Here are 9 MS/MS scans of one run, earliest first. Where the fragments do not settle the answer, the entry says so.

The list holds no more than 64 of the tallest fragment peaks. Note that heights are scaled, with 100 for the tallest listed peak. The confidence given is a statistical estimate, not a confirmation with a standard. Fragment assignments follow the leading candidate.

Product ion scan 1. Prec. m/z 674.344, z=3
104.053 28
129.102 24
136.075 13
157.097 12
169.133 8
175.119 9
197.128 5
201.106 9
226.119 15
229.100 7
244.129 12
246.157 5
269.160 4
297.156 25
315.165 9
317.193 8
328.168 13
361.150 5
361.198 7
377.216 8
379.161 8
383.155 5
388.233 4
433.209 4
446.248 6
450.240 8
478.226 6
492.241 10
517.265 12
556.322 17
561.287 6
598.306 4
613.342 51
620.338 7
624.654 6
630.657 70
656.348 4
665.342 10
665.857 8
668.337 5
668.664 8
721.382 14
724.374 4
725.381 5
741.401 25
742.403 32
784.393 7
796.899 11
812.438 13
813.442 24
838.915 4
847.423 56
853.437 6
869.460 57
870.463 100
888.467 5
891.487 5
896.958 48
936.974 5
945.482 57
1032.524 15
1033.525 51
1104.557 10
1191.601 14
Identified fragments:
imm. M	104.05
y1	175.12
a2	201.11
b2	229.10
b3	328.17
y6²⁺	361.20
y3	377.22
y8²⁺	446.25
y4	492.24
y10²⁺	561.29
y16³⁺	598.31
y5	620.34
y17³⁺	630.66
parent-H2O³⁺	668.34
parent-NH3³⁺	668.66
y6	721.38
y14²⁺	796.90
y15-NH3²⁺	838.92
y15²⁺	847.42
y8	891.49
y16²⁺	896.96
y17-NH3²⁺	936.97
y17²⁺	945.48
y10-NH3	1104.56
Sequences that fit:
1. MPVTAERDTEGITKDTTR | 0.90
Probably mixed in: GVSAYGAQGPAAAAR, 2+, precursor 673.84. Ions: b2 157.10, b3 244.13, y2 246.16, b4 315.17, y3 317.19, y4 388.23, y6 556.32, y7 613.34, y8 741.40, y9 812.44, y10 869.46, y11 1032.52

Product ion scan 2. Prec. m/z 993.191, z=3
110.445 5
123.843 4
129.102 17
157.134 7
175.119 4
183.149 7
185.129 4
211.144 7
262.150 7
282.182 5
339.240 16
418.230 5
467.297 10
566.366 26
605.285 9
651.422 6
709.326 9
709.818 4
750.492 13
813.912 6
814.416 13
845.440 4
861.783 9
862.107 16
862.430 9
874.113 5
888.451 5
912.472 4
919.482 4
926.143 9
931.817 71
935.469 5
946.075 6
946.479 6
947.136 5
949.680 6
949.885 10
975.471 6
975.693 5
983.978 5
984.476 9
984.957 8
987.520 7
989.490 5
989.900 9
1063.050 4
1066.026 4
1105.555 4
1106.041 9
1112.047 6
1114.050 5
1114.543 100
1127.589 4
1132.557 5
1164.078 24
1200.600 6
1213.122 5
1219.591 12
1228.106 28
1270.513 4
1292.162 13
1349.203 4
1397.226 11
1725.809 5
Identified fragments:
a2	157.13
y1	175.12
IP-CO internal	183.15
b2	185.13
IP internal	211.14
b3	282.18
PLK internal	339.24
PLKQ internal	467.30
PLKQV internal	566.37
y5	605.29
b6	651.42
y11²⁺	709.33
b7	750.49
y24³⁺	931.82
parent-NH3³⁺	987.52
y18²⁺	1066.03
y19-NH3²⁺	1106.04
y19²⁺	1114.54
y20²⁺	1164.08
y21-NH3²⁺	1219.59
y21²⁺	1228.11
y22²⁺	1292.16
y24²⁺	1397.23
Sequences that fit:
1. AIPLKQVPATQGKLDFHRQEDEETAR | 0.90

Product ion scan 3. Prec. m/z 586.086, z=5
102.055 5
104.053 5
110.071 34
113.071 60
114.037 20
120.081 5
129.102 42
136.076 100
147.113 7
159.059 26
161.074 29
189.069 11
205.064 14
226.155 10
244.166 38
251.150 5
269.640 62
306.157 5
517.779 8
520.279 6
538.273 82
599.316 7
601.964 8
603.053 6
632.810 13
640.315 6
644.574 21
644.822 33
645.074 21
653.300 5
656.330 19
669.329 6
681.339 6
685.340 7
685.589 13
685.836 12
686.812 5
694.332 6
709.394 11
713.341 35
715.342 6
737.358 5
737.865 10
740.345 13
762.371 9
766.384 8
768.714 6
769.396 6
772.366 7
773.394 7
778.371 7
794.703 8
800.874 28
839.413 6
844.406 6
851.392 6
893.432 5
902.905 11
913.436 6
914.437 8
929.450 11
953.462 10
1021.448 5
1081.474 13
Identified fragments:
imm. E	102.06
imm. M	104.05
imm. H	110.07
y1-H2O	129.10
imm. Y	136.08
y1	147.11
a2	161.07
b2	189.07
y2-H2O	226.16
y2	244.17
PAH internal	306.16
y12²⁺	632.81
y8	839.41
y9	953.46
Sequences that fit:
1. GMYPAHLHVELHYNPDVNCGHQGIPK | 0.60
2. anything else | 0.40
Probably mixed in: CTGNYGRFDEAAKYIDPRHE, 4+, precursor 586.27. Ions: b2 205.06, y4 538.27, y5 653.30, y6 766.38, y7 929.45

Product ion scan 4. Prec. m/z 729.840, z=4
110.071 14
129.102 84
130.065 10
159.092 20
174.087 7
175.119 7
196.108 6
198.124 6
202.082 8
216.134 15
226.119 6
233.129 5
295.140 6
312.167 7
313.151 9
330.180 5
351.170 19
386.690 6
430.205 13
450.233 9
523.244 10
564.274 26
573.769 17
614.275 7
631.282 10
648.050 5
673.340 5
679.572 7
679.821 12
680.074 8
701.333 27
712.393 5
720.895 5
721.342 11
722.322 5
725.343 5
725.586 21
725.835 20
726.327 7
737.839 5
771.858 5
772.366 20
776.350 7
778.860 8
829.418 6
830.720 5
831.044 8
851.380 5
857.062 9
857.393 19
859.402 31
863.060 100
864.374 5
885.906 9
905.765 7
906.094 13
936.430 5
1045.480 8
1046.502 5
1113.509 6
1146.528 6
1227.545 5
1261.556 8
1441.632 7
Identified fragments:
imm. H	110.07
imm. W	159.09
a2	174.09
y1	175.12
SK-H2O internal	198.12
b2	202.08
SK internal	216.13
b3-H2O	312.17
b3-NH3	313.15
b3	330.18
y6²⁺	351.17
y7²⁺	386.69
y8²⁺	430.21
y4	450.23
y9²⁺	523.24
y5	564.27
y10²⁺	573.77
y11²⁺	631.28
y23⁴⁺	679.57
y23⁴⁺ isotope	679.82
y23⁴⁺ 2nd isotope	680.07
y6	701.33
parent-H2O⁴⁺	725.34
parent-NH3⁴⁺	725.59
parent-NH3⁴⁺ isotope	725.84
y13²⁺	737.84
y7	772.37
y20³⁺	776.35
b13²⁺	778.86
y8	859.40
y22³⁺	863.06
b15²⁺	885.91
y23³⁺	905.77
y23³⁺ isotope	906.09
b16²⁺	936.43
y9	1045.48
y10	1146.53
y11	1261.56
Sequences that fit:
1. NSKPYFTREFGDNVDTWSAHNSTSR | 0.99

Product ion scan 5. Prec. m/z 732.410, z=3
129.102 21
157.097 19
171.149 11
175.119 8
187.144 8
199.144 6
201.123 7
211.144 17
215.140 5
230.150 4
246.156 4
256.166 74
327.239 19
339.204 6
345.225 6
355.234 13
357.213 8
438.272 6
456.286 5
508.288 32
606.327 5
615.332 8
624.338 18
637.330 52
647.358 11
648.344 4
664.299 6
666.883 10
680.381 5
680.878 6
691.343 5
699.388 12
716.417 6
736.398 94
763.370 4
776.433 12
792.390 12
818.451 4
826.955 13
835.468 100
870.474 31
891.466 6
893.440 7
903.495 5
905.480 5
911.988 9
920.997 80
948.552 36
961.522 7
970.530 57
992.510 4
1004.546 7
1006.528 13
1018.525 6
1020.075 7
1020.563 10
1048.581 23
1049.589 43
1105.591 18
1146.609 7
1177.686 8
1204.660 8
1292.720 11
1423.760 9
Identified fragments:
a2	129.10
b2	157.10
VV-CO internal	171.15
y1	175.12
TI-CO internal	187.14
VV internal	199.14
VT internal	201.12
TI internal	215.14
TK internal	230.15
y2	246.16
b3	256.17
a4	327.24
y3	345.23
b4	355.23
GVVT internal	357.21
b5-H2O	438.27
b5	456.29
y4	508.29
b12-H2O²⁺	615.33
b12²⁺	624.34
y5	637.33
y17³⁺	647.36
y18³⁺	680.38
b13²⁺	680.88
y19³⁺	699.39
y6	736.40
y13²⁺	776.43
y14²⁺	826.96
y7	835.47
y15²⁺	870.47
b9	903.50
y16-H2O²⁺	911.99
y16²⁺	921.00
y8	948.55
y17-H2O²⁺	961.52
y17²⁺	970.53
b10	1018.53
y19²⁺	1048.58
y9	1049.59
b11	1146.61
y10	1177.69
y11	1292.72
y12	1423.76
Sequences that fit:
1. VGVVTSTKMDKTIVVEYVAR | 0.99

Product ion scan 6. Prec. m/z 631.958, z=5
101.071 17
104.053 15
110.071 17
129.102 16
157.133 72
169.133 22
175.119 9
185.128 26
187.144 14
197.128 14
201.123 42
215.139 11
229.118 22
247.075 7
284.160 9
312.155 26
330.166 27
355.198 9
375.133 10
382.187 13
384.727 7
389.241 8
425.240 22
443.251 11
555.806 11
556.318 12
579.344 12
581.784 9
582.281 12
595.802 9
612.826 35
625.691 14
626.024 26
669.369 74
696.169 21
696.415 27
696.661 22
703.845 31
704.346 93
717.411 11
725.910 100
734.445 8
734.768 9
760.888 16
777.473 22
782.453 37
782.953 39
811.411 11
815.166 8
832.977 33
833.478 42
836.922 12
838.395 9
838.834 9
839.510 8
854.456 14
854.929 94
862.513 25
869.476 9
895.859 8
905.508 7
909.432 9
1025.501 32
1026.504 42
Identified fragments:
imm. Q	101.07
imm. M	104.05
imm. H	110.07
y1	175.12
b2	247.08
b3	375.13
y7²⁺	389.24
y20³⁺	734.45
y7	777.47
y23³⁺	838.83
y24³⁺	862.51
Sequences that fit:
1. MDQPVAAEIVNLHKTFKTGLGKPVVHAVR | 0.90

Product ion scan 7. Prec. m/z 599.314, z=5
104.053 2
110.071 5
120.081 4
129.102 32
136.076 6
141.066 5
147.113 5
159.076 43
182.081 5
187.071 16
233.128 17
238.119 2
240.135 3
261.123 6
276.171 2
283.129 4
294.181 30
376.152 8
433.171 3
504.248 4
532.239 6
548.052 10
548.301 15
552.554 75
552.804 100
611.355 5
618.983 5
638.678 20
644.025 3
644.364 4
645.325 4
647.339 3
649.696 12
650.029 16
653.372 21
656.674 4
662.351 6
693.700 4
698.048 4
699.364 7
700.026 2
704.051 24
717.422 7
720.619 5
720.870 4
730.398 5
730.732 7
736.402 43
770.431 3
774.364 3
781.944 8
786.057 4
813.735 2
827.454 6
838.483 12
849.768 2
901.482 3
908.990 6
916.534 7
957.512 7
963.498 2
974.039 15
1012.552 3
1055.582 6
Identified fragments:
imm. M	104.05
imm. H	110.07
imm. F	120.08
imm. Y	136.08
y1	182.08
y2	283.13
b17³⁺	618.98
b18³⁺	656.67
b19³⁺	699.36
b21³⁺	786.06
y22³⁺	849.77
y16²⁺	963.50
Sequences that fit:
1. LGFKGLAENHPAYERGNIQMELKITY | 0.90

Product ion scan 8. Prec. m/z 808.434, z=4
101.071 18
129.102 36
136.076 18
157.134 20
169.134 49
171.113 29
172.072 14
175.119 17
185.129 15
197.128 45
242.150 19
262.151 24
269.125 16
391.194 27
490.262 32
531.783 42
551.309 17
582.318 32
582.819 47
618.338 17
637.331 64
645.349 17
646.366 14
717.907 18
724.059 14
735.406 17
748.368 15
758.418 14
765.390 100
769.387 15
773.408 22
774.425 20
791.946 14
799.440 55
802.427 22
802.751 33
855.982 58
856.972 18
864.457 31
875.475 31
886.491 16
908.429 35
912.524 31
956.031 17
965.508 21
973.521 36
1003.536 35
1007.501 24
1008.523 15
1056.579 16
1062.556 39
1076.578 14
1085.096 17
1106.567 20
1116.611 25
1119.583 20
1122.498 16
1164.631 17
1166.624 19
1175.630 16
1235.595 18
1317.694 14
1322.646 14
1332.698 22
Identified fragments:
imm. Q	101.07
imm. Y	136.08
b2	171.11
NG internal	172.07
y1	175.12
b3	242.15
y2	262.15
NGP internal	269.13
y3	391.19
y4	490.26
y9²⁺	531.78
y5	637.33
b14²⁺	717.91
y6-NH3	748.37
y6	765.39
b15²⁺	799.44
b16²⁺	855.98
y7	864.46
b17²⁺	912.52
b18²⁺	956.03
y8	965.51
b20²⁺	1056.58
y9	1062.56
b21-NH3²⁺	1076.58
b21²⁺	1085.10
y10	1119.58
b23-NH3²⁺	1175.63
Sequences that fit:
1. VAAPTIKNGRPTDIYILSSNGPTVQFVESR | 0.99
Probably mixed in: RFPGYATDVVTDKSIQWLGNR, 3+, precursor 808.42. Ions: y5 645.35, y6 773.41, y7 886.49, b8 908.43, y8 973.52, b9 1007.50, b10 1106.57, y11 1317.69, b12 1322.65

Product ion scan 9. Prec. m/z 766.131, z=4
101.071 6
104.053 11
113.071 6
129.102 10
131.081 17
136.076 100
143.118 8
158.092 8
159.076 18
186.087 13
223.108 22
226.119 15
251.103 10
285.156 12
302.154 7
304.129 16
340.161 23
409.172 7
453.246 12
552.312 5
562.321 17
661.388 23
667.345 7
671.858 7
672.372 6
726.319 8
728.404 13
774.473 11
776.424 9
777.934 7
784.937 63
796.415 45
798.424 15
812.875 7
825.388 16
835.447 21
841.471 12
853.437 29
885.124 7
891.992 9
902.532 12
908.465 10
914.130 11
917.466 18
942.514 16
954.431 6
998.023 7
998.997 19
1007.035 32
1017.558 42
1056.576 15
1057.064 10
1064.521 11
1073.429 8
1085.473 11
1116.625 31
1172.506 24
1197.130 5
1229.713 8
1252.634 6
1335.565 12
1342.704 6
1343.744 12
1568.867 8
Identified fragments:
imm. Q	101.07
imm. M	104.05
y1-H2O	129.10
a2	131.08
imm. Y	136.08
b2	159.08
SY-CO internal	223.11
PQ internal	226.12
SY internal	251.10
b3-H2O	304.13
PQN internal	340.16
b4	409.17
QVPQ internal	453.25
PQNLV internal	552.31
y5	562.32
y6	661.39
PQNLVD internal	667.35
PSHFEQ internal	726.32
y7	774.47
y14-NH3²⁺	776.42
y14²⁺	784.94
y21³⁺	798.42
y23³⁺	885.12
y8	902.53
y24³⁺	914.13
y9	1017.56
y10	1116.63
y21²⁺	1197.13
y11	1229.71
y22-H2O²⁺	1252.63
y12	1343.74
y14	1568.87
Sequences that fit:
1. ASYSMEPSHFEQVPQNLVDQIVSEKAK | 0.99

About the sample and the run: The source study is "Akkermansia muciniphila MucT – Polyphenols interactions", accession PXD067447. Biological source: Akkermansia muciniphila ATCC BAA-835. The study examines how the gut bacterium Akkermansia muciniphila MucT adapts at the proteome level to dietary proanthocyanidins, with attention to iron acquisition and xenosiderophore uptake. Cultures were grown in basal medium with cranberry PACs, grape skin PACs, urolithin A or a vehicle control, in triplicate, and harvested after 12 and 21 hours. The sample: strain: MucT (ATCC BAA-835); material: cells; medium: basal medium; treatment: vehicle control; time: 21 h. The protease used was trypsin. Which instrument and fragmentation? Orbitrap Exploris 480 and HCD.